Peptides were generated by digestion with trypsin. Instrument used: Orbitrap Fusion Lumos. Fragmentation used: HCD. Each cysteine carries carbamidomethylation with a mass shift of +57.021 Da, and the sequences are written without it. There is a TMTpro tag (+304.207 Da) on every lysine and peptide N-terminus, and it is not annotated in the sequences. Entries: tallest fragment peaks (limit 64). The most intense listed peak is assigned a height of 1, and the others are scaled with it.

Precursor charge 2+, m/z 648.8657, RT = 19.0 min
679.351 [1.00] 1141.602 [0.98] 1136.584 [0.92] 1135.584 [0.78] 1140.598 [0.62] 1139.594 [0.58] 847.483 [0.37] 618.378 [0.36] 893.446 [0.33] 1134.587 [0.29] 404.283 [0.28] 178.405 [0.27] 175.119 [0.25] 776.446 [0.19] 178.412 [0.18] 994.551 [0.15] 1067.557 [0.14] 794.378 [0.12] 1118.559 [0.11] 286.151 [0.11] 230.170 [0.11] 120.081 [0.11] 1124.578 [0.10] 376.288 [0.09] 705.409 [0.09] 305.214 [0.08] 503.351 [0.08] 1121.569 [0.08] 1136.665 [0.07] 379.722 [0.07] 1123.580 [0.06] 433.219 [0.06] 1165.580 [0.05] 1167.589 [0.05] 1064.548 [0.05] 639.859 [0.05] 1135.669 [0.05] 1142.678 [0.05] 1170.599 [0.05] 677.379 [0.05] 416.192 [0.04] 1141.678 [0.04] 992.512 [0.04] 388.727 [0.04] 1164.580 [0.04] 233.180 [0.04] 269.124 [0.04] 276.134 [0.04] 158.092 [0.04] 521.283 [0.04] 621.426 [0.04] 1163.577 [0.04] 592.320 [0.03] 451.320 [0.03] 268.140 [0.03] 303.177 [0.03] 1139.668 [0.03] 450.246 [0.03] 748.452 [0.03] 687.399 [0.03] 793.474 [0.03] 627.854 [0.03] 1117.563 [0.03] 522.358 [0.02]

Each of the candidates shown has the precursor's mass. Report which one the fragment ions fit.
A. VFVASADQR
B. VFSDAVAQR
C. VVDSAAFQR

VVDSAAFQR, candidate C. Matched b and y ion counts: 5 for A, 5 for B and 15 for C.

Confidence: firm
Labelled peaks:
ion	m/z
F immonium	120.081
y1-NH3	158.092
y1	175.119
y2-NH3	286.151
y2	303.177
whole tag	305.214
a1	376.288
b1	404.283
y3-NH3	433.219
y3	450.246
b2	503.351
y4	521.283
y5	592.320
b3	618.378
p-H2O 2+	639.859
y6	679.351
b4-H2O	687.399
b4	705.409
a5	748.452
b5	776.446
y7	794.378
b6	847.483
y8	893.446
b7	994.551